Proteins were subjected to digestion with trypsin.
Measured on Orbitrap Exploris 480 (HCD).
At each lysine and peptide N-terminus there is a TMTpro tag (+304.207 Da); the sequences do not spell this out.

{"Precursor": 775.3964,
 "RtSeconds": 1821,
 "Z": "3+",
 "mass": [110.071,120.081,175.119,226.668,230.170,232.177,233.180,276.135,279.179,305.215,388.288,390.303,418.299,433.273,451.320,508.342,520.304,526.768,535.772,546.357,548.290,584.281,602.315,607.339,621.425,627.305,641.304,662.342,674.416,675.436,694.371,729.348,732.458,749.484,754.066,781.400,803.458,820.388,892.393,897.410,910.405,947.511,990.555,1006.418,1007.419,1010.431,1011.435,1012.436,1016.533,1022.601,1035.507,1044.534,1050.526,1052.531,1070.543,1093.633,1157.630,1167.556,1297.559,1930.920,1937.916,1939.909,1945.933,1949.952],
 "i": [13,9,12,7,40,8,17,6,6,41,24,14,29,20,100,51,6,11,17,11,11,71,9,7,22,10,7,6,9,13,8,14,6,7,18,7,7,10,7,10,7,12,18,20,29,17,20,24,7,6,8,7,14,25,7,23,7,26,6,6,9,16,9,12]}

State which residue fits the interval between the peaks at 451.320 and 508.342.
Subtraction gives 57.022, which matches the residue mass of glycine (G) (57.021).

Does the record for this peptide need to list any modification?
Yes, the peptide bears oxidation on M10.

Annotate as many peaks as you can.
451.32 = y1 +K, 508.34 = y2 +G, 621.43 = y3 +I, 749.48 = y4 +Q, 1157.63 = y7 +NM[Oxidation]F, 433.27 = b1 +Q, 520.30 = b2 +S, 607.34 = b3 +S, 694.37 = b4 +S, 781.40 = b5 +S, 1052.53 = b7 +RD, 526.77 = b7 2+, 1167.56 = b8 +D, 584.28 = b8 2+, 641.30 = b9 2+ +N, 732.46 = y4-NH3, 1093.63 = y7-CH4SO, 1035.51 = b7-NH3, 754.07 = parent-CH4SO 3+, 120.08 = immonium F, 305.22 = intact tag

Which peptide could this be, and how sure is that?
QSSSSRDDNM[Oxidation]FQIGK
Posterior probability: 99%
Runners-up: -

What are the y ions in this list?
y1, y2, y3, y4 and y7.

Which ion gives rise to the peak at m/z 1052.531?
m/z 1052.531 represents b7, namely the first 7 residues (QSSSSRD), charge 1+.